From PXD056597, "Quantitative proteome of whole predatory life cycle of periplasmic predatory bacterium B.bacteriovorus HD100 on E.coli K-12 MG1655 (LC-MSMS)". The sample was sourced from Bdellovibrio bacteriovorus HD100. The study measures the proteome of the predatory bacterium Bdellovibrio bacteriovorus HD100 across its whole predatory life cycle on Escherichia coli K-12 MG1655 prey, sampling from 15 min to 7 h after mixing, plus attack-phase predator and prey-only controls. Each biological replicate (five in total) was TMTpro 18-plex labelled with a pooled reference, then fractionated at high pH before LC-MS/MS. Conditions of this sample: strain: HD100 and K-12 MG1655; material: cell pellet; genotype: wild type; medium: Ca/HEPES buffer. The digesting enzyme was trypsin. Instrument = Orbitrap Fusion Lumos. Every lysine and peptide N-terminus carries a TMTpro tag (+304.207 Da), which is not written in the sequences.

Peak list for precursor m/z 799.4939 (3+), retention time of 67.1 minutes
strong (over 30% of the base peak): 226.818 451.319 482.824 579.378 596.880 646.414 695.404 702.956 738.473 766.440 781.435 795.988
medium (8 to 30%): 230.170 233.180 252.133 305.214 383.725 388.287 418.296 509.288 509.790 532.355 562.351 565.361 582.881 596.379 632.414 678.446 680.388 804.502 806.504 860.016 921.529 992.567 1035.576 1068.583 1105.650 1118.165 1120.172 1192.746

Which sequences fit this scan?
KVQVEVLADQVQK
Probability correct: 99%

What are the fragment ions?
cleaved tag	305.21
y1	451.32
b3²⁺	482.82
b4²⁺	532.36
y2-NH3	562.35
y2	579.38
b5²⁺	596.88
b6²⁺	646.41
y3	678.45
b7²⁺	702.96
b8²⁺	738.47
b9²⁺	795.99
y4	806.50
b10²⁺	860.02
y5	921.53
y6	992.57
y7	1105.65
b5	1192.75
Apparently also in the isolation window: LNYAPTAYQSSLTDNK, 3+, precursor 798.76. Ions: y2 565.36, y3 680.39, b3 695.40, b4 766.44, y4 781.44, b7 1035.58, y7 1068.58